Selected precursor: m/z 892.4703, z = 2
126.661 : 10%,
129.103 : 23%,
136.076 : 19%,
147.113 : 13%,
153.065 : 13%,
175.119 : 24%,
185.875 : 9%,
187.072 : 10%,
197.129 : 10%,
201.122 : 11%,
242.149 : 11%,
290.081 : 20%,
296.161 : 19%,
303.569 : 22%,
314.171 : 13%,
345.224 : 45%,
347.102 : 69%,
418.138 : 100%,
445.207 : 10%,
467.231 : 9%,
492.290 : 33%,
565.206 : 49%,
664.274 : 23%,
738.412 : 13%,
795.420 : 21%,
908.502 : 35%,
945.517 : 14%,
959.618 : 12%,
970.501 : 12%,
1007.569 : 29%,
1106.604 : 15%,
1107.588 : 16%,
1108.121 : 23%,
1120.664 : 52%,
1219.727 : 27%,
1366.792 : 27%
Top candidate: [Formyl]-GM[Oxidation]GGAFVLVLYDEIKK
How sure: tentative
Other candidates: [Formyl]-GM[Oxidation]GGAFVLVLYDELKK [tentative]
Peaks accounted for, taking the likeliest candidate: y1-H2O = 129.103, Y immonium = 136.076, y1 = 147.113, b3 = 290.081, b4 = 347.102, b5 = 418.138, b6 = 565.206, b7 = 664.274, y6 = 795.420, y7 = 908.502, y8 = 1007.569, y9 = 1120.664, y10 = 1219.727, y11 = 1366.792

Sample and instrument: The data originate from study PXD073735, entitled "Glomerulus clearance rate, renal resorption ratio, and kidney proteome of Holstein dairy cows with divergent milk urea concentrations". Organism: Bos taurus. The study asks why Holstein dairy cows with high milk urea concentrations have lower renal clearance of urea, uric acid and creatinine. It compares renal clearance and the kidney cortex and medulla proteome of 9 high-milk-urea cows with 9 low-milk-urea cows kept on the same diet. Experimental condition: strain: German Holstein; material: kidney cortex and medulla; medium: total mixed ration, 15% crude protein. The digesting enzyme was trypsin. Data acquired on Q Exactive HF.